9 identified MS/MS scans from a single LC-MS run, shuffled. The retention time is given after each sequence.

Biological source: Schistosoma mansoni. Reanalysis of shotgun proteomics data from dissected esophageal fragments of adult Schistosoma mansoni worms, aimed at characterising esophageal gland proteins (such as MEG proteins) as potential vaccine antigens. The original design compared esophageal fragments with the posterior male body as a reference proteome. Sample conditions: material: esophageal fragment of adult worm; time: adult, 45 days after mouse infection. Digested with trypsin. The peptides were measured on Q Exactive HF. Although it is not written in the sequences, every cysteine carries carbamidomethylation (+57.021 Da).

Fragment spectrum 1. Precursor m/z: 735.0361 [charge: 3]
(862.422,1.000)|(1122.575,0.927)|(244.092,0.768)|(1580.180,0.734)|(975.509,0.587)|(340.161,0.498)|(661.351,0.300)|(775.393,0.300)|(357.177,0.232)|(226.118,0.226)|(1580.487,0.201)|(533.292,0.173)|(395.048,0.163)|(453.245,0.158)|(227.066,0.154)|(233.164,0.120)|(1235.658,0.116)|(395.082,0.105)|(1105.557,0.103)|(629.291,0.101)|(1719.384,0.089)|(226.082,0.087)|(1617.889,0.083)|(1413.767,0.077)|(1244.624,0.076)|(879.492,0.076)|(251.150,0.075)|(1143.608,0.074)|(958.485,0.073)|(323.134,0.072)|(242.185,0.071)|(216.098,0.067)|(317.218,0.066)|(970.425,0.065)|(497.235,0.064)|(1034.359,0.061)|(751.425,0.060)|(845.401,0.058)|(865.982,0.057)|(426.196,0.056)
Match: DQLSANPQNIFLSNGASEAVK, probability 99%
Assigned peaks: 216.098 -> a2; 226.082 -> b2-H2O; 226.118 -> int(PQ); 227.066 -> b2-NH3; 244.092 -> b2; 317.218 -> y3; 340.161 -> int(NPQ); 357.177 -> b3; 426.196 -> b4-H2O; 453.245 -> int(PQNI); 497.235 -> b5-H2O; 533.292 -> y5; 629.291 -> b6; 661.351 -> y7; 775.393 -> y8; 845.401 -> y9-NH3; 862.422 -> y9; 958.485 -> y10-NH3; 975.509 -> y10; 1105.557 -> y11-NH3; 1122.575 -> y11; 1235.658 -> y12
tR = 62.4 min

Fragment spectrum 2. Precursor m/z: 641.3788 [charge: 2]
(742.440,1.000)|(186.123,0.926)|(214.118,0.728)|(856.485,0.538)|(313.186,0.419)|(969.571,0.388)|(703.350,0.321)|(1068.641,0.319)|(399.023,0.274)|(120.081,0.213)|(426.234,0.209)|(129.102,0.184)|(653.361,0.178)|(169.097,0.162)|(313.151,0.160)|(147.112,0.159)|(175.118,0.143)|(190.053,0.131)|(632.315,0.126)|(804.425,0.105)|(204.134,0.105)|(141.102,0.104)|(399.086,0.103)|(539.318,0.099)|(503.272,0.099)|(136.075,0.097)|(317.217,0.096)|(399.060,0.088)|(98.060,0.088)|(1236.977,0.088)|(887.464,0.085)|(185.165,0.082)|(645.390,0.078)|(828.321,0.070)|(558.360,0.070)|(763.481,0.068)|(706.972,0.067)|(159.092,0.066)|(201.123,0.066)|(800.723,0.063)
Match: NVVLNPSQLLGK, probability 99%
Assigned peaks: 129.102 -> y1-H2O; 147.112 -> y1; 186.123 -> a2; 204.134 -> y2; 214.118 -> b2; 313.151 -> int(PSQ); 313.186 -> b3; 317.217 -> y3; 426.234 -> int(PSQL); 539.318 -> int(PSQLL); 558.360 -> y5; 645.390 -> y6; 742.440 -> y7; 856.485 -> y8; 969.571 -> y9; 1068.641 -> y10
tR = 58.8 min

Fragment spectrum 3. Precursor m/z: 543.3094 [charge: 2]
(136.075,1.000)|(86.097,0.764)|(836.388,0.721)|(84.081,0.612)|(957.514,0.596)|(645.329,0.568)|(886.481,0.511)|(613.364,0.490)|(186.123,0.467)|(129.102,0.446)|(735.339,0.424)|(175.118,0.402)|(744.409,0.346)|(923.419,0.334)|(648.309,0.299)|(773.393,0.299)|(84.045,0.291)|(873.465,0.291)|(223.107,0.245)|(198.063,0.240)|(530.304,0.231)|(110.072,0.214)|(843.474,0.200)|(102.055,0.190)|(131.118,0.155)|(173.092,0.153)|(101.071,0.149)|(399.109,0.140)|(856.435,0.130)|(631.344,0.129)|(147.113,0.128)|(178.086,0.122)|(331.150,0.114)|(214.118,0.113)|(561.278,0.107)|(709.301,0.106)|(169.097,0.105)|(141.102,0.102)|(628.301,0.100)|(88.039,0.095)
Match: KALCPLVER, probability 99%
Assigned peaks: 84.045 -> imm E-H2O; 84.081 -> imm K-NH3; 86.097 -> imm L/I; 102.055 -> imm E; 175.118 -> y1; 613.364 -> y5; 773.393 -> y6; 886.481 -> y7; 957.514 -> y8
Another precursor seems to contribute: YSTSSAWER [z=2] - 561.278 -> y4; 648.309 -> y5; 735.339 -> y6; 836.388 -> y7; 923.419 -> y8
tR = 31.9 min

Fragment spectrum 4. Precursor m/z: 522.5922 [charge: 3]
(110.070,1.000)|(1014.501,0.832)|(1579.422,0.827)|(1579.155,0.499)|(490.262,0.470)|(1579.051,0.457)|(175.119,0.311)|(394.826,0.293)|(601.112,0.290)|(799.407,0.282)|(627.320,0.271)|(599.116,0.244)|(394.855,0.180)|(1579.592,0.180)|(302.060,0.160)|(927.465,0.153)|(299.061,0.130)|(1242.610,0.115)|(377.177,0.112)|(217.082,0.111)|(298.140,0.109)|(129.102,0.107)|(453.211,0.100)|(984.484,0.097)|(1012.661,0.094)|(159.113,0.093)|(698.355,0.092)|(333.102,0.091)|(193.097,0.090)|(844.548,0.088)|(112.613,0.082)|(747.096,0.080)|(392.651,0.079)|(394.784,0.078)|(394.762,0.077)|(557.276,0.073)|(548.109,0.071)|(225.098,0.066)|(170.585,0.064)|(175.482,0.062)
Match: VSEVHSQTAHLSDR, probability 98%
Assigned peaks: 110.070 -> imm H; 159.113 -> a2; 175.119 -> y1; 217.082 -> int(SE); 225.098 -> int(HS); 298.140 -> b3-H2O; 377.177 -> y3; 453.211 -> int(SEVH); 490.262 -> y4; 627.320 -> y5; 698.355 -> y6; 799.407 -> y7; 927.465 -> y8; 1014.501 -> y9
tR = 21.7 min

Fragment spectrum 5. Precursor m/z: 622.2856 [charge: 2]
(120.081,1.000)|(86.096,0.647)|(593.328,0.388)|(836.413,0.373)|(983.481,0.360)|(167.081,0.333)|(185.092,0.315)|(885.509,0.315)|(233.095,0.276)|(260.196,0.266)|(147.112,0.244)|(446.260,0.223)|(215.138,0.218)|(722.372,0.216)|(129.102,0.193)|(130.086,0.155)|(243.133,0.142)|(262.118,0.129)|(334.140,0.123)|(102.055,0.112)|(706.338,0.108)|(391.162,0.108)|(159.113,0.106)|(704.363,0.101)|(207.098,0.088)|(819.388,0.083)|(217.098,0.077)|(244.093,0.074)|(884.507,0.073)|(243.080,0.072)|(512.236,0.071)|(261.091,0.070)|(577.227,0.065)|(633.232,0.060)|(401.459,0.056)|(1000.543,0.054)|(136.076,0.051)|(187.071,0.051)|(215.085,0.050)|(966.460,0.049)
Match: EMFNEFGEIK, probability 99%
Assigned peaks: 86.096 -> imm L/I; 102.055 -> a1; 120.081 -> imm F; 129.102 -> y1-H2O; 130.086 -> y1-NH3; 147.112 -> y1; 187.071 -> int(GE); 215.138 -> int(EI-CO); 233.095 -> a2; 243.080 -> b2-H2O; 243.133 -> int(EI); 244.093 -> int(NE); 260.196 -> y2; 261.091 -> b2; 262.118 -> int(FN); 334.140 -> int(EFG); 391.162 -> int(FNE); 446.260 -> y4; 593.328 -> y5; 633.232 -> b5-H2O; 704.363 -> y6-H2O; 722.372 -> y6; 819.388 -> y7-NH3; 836.413 -> y7; 966.460 -> y8-NH3; 983.481 -> y8
tR = 56.2 min

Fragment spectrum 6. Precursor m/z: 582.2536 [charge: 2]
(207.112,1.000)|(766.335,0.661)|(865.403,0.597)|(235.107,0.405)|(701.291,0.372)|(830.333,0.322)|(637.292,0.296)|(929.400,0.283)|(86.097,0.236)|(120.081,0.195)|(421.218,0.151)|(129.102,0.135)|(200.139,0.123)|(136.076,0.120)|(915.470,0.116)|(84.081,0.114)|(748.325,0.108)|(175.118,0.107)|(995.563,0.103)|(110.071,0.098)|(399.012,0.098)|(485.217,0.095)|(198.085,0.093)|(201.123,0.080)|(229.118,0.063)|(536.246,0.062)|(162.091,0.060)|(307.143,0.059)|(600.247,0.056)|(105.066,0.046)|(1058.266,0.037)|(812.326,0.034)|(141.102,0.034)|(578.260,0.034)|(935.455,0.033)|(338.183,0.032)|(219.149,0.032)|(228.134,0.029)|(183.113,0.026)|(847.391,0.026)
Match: SFVETDM[Oxidation]YR, probability 99%
Assigned peaks: 120.081 -> imm F; 136.076 -> imm Y; 175.118 -> y1; 201.123 -> int(VE-CO); 207.112 -> a2; 229.118 -> int(VE); 235.107 -> b2; 338.183 -> y2; 421.218 -> y3-CH4SO; 485.217 -> y3; 536.246 -> y4-CH4SO; 600.247 -> y4; 637.292 -> y5-CH4SO; 701.291 -> y5; 766.335 -> y6-CH4SO; 812.326 -> y6-H2O; 830.333 -> y6; 865.403 -> y7-CH4SO; 929.400 -> y7
tR = 36.7 min

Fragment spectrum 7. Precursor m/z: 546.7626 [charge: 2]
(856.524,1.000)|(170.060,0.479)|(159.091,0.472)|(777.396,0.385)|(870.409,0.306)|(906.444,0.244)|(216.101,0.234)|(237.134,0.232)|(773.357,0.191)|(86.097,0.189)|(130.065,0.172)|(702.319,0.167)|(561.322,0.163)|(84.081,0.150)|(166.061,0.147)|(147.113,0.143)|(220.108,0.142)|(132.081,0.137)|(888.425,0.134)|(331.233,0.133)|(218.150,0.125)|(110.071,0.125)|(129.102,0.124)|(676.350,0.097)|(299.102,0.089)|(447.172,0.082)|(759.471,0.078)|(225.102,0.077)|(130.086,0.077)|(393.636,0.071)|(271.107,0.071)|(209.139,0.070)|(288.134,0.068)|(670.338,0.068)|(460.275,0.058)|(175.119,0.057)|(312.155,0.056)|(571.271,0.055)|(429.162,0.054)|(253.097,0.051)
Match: WETDTELAK, probability 99%
Assigned peaks: 84.081 -> imm K-NH3; 86.097 -> imm L/I; 129.102 -> y1-H2O; 130.086 -> y1-NH3; 147.113 -> y1; 159.091 -> imm W; 218.150 -> y2; 288.134 -> a2; 331.233 -> y3; 447.172 -> int(ETDT); 460.275 -> y4; 561.322 -> y5; 676.350 -> y6; 777.396 -> y7; 888.425 -> y8-H2O; 906.444 -> y8
Another precursor seems to contribute: KTEPDVVPAGSYYGR [z=3] - 175.119 -> y1; 571.271 -> b5; 670.338 -> b6; 702.319 -> y6; 773.357 -> y7; 870.409 -> y8
tR = 36.9 min

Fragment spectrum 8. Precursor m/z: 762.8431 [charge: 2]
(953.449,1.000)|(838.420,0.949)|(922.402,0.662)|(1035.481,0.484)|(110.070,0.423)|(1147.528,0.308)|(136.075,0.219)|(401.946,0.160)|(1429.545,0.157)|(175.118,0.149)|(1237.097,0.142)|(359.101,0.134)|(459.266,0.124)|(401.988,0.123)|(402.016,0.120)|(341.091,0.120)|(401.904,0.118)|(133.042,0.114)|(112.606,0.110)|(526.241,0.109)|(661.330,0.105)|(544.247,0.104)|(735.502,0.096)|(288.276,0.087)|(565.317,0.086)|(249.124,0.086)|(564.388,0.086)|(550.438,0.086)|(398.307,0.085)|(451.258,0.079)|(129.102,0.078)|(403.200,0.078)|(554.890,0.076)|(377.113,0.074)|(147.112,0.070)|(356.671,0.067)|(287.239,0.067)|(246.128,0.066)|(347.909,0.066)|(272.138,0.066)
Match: ESCILCTSDGNIR, probability 99%
Assigned peaks: 133.042 -> imm C(cam); 175.118 -> y1; 359.101 -> b3-H2O; 377.113 -> b3; 459.266 -> y4; 661.330 -> y6; 922.402 -> y8; 1035.481 -> y9
tR = 41.4 min

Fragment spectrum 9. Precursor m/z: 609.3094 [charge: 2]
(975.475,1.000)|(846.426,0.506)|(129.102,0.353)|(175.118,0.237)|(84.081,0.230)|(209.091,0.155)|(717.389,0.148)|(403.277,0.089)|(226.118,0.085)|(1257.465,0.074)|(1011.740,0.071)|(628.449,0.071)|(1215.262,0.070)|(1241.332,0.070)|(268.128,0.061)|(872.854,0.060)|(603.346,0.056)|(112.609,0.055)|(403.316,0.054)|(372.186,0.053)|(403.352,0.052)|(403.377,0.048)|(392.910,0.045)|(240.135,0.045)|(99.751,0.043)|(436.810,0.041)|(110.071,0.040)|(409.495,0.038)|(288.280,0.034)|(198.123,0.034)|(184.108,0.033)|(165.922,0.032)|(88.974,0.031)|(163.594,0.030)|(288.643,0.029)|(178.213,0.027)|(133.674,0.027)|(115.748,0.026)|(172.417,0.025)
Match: NKEENTIVDR, probability 99%
Assigned peaks: 84.081 -> imm K-NH3; 175.118 -> y1; 226.118 -> b2-NH3; 372.186 -> b3; 603.346 -> y5; 717.389 -> y6; 846.426 -> y7; 975.475 -> y8
tR = 21.0 min